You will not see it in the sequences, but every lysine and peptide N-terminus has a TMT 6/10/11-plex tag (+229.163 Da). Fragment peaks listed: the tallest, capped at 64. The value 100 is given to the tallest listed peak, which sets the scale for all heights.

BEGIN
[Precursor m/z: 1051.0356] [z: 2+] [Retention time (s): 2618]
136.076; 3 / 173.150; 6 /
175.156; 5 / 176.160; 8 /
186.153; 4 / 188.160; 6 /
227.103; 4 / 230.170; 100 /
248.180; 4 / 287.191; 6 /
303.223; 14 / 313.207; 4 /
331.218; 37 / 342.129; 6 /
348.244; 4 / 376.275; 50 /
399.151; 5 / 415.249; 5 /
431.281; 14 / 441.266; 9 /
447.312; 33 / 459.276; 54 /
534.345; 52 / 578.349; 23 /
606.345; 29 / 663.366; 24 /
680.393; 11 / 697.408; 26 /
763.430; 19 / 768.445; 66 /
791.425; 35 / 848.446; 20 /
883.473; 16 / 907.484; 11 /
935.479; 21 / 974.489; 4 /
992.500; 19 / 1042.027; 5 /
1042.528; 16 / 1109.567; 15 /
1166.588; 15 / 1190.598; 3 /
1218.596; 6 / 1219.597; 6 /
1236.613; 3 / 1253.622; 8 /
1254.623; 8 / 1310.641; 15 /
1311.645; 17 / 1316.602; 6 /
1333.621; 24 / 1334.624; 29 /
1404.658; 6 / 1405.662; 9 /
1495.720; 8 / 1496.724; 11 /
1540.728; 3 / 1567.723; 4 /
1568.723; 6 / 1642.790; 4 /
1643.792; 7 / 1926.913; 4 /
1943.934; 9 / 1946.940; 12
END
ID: TQFGQGSGPEDAYSAK (prob. 0.99)
Modified residues: only the fixed ones
Mass error: +1.8 ppm
Bond coverage: 14 of 15
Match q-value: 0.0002
From protein: Limpet, isoform K (Lmpt, Q7KUQ6)
Residues: 406-421
Taxon: Drosophila melanogaster
Residues the ladder does not order: P9-E10
Fragment matches: Y immonium = 136.076 | internal-PE = 227.103 | tag ion = 230.170 | a1 = 303.223 | b1 = 331.218 | internal-PED = 342.129 | y1 = 376.275 | internal-GPED = 399.151 | a2 = 431.281 | b2-H2O = 441.266 | y2 = 447.312 | b2 = 459.276 | y3 = 534.345 | a3 = 578.349 | b3 = 606.345 | b4 = 663.366 | y4 = 697.408 | a5 = 763.430 | y5 = 768.445 | b5 = 791.425 | b6 = 848.446 | y6 = 883.473 | a7 = 907.484 | b7 = 935.479 | b8-H2O = 974.489 | b8 = 992.500 | prec-H2O 2+ = 1042.027 | prec-NH3 2+ = 1042.528 | y8 = 1109.567 | y9 = 1166.588 | a10 = 1190.598 | b10 = 1218.596 | b10 isotope = 1219.597 | y10 = 1253.622 | y10 isotope = 1254.623 | y11 = 1310.641 | y11 isotope = 1311.645 | b11-NH3 = 1316.602 | b11 = 1333.621 | b11 isotope = 1334.624 | b12 = 1404.658 | b12 isotope = 1405.662 | y13 = 1495.720 | y13 isotope = 1496.724 | b13 = 1567.723 | b13 isotope = 1568.723 | y14 = 1642.790 | y14 isotope = 1643.792

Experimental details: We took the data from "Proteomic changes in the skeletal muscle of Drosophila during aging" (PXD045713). Material from Drosophila melanogaster was analysed. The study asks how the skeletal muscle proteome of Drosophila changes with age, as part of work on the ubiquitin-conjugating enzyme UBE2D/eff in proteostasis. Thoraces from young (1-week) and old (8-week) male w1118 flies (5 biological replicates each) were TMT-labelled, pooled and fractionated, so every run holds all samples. Protease: trypsin. The instrument in this experiment was Orbitrap Fusion; ions were fragmented by HCD.